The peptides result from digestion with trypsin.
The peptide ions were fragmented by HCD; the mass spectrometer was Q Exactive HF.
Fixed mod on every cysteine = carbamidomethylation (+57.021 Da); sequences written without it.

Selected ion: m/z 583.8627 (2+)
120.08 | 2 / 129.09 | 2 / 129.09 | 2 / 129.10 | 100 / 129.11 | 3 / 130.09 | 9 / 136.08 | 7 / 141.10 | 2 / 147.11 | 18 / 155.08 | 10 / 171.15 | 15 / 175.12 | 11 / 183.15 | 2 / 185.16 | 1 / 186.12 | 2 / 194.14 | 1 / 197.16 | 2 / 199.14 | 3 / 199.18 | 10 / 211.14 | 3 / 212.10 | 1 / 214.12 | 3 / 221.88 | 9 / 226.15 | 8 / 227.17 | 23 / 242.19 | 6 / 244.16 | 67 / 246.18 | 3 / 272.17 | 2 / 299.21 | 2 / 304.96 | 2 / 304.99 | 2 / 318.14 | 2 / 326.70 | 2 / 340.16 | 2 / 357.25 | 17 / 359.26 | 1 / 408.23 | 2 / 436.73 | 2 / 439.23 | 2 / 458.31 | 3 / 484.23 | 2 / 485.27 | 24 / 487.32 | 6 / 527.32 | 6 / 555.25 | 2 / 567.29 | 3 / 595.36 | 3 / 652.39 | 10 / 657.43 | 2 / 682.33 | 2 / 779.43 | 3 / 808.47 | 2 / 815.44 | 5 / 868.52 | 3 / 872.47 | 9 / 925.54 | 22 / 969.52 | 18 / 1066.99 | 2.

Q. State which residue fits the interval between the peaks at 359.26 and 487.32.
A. With a residue mass of 128.06, glutamine (Q) matches the gap of 128.06.

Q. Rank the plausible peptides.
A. IKGPNAVQLVK
Estimated confidence: 99%

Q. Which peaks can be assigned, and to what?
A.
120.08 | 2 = ? / 129.09 | 2 = ? / 129.09 | 2 = ? / 129.10 | 100 = y1-H2O / 129.11 | 3 = ? / 130.09 | 9 = y1-NH3 / 136.08 | 7 = ? / 141.10 | 2 = ? / 147.11 | 18 = y1 / 155.08 | 10 = ? / 171.15 | 15 = ? / 175.12 | 11 = ? / 183.15 | 2 = ? / 185.16 | 1 = ? / 186.12 | 2 = ? / 194.14 | 1 = ? / 197.16 | 2 = ? / 199.14 | 3 = ? / 199.18 | 10 = ? / 211.14 | 3 = ? / 212.10 | 1 = ? / 214.12 | 3 = ? / 221.88 | 9 = ? / 226.15 | 8 = ? / 227.17 | 23 = ? / 242.19 | 6 = b2 / 244.16 | 67 = ? / 246.18 | 3 = y2 / 272.17 | 2 = ? / 299.21 | 2 = b3 / 304.96 | 2 = ? / 304.99 | 2 = ? / 318.14 | 2 = ? / 326.70 | 2 = ? / 340.16 | 2 = ? / 357.25 | 17 = ? / 359.26 | 1 = y3 / 408.23 | 2 = ? / 436.73 | 2 = ? / 439.23 | 2 = ? / 458.31 | 3 = ? / 484.23 | 2 = ? / 485.27 | 24 = ? / 487.32 | 6 = y4 / 527.32 | 6 = y10^2+ / 555.25 | 2 = ? / 567.29 | 3 = ? / 595.36 | 3 = ? / 652.39 | 10 = ? / 657.43 | 2 = y6 / 682.33 | 2 = ? / 779.43 | 3 = ? / 808.47 | 2 = b8 / 815.44 | 5 = ? / 868.52 | 3 = y8 / 872.47 | 9 = ? / 925.54 | 22 = y9 / 969.52 | 18 = ? / 1066.99 | 2 = ?.

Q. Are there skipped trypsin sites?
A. After K2; 1 in total.

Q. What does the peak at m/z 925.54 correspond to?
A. What appears at m/z 925.54 is y9, namely the last 9 residues (GPNAVQLVK), charge 1+.

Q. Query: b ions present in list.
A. b2, b3 and b8.

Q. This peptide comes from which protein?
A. E3 ubiquitin-protein ligase HUWE1 (Huwe1, Q7TMY8), residues 1916 to 1926.